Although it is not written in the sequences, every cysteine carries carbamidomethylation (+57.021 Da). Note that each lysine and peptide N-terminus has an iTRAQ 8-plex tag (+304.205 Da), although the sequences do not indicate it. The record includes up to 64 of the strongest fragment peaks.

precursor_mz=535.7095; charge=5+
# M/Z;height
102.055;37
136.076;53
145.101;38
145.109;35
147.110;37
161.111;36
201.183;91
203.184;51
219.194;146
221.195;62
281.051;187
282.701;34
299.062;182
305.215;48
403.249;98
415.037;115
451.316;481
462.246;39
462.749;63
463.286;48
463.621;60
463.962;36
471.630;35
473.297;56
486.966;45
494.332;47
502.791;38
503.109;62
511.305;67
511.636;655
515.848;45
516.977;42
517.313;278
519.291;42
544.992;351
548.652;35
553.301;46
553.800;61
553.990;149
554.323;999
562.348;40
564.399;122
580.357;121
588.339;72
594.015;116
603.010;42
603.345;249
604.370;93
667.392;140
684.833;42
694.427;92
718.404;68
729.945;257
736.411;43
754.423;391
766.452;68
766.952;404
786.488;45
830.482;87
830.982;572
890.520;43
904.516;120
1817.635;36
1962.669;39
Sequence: KREGQPLDQFISSEK
Est. probability: 99%
Modified residues: only the fixed ones | Molecular formula: C97[13C]21H196N31[15N]3O35 | Theoretical neutral mass: 2673.5218 Da | Error: -4.0 ppm | Residues whose order the peaks leave open: K1-Q5, P6-L7
What each peak is: b9+++ (554.323), b8+++ (511.636), b9++ (830.982), y1 (451.316), b8++ (766.952), y4 (754.423), b10+++ (603.345), y3 (667.392), y2 (580.357), b10++ (904.516), b5+++ (403.249), b5++ (604.370), b7+++ (473.297), intact tag (305.215), y4-H2O (736.411), y2-H2O (562.348), immonium E (102.055)

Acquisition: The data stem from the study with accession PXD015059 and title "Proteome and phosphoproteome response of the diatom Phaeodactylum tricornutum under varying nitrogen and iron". Sample: Phaeodactylum tricornutum. Conditions of this sample: material: cells; fraction: fraction 1. Spectra were acquired on LTQ Orbitrap Velos.